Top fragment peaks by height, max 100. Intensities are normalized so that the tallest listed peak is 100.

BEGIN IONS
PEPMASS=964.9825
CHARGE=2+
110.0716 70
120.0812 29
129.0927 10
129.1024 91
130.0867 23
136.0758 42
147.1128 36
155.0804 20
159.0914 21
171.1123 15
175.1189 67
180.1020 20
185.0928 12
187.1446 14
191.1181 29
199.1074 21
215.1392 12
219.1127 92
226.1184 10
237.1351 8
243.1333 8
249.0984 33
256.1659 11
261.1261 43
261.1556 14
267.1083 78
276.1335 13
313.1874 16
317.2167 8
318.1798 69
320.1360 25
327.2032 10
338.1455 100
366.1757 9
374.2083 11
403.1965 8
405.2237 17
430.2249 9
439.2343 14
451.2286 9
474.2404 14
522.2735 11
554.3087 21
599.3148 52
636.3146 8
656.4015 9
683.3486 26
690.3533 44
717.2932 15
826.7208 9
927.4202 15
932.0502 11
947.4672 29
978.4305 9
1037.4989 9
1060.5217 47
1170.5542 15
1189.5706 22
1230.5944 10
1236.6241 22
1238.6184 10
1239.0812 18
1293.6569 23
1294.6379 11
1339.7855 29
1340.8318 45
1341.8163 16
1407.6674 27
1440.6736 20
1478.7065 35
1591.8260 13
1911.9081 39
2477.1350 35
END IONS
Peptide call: EHAIANGPIVLEMDTYR [secure, 99%]
Modified residues: none | Elemental formula: C84H133N23O27S | Precursor error: +2.2 ppm | Share of listed intensity explained: 32% | Cleavages seen: 9 of 16 | From protein: Pyruvate dehydrogenase E1 component subunit alpha (LOC100841947, I1IFG3) | Species: Brachypodium distachyon | Order not shown by the fragments: E1-H2, P8-V10, L11-D14, T15-Y16
Peak labels:
m/z 110.0716: H immonium
m/z 136.0758: Y immonium
m/z 175.1189: y1+
m/z 249.0984: b2-H2O+
m/z 256.1659: AIA internal
m/z 267.1083: b2+
m/z 320.1360: b3-H2O+
m/z 338.1455: b3+
m/z 439.2343: y3+
m/z 451.2286: b4+
m/z 522.2735: b5+
m/z 636.3146: b6+
m/z 927.4202: y7+
m/z 1236.6241: y10+
m/z 1293.6569: y11+
m/z 1407.6674: y12+
m/z 1478.7065: y13+
m/z 1591.8260: y14+

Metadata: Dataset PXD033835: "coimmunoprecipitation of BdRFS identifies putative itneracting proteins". Sample from Brachypodium distachyon. Proteins were cut into peptides with trypsin. Instrument: Q Exactive HF. Note that fragments of known charge are reported as if singly charged.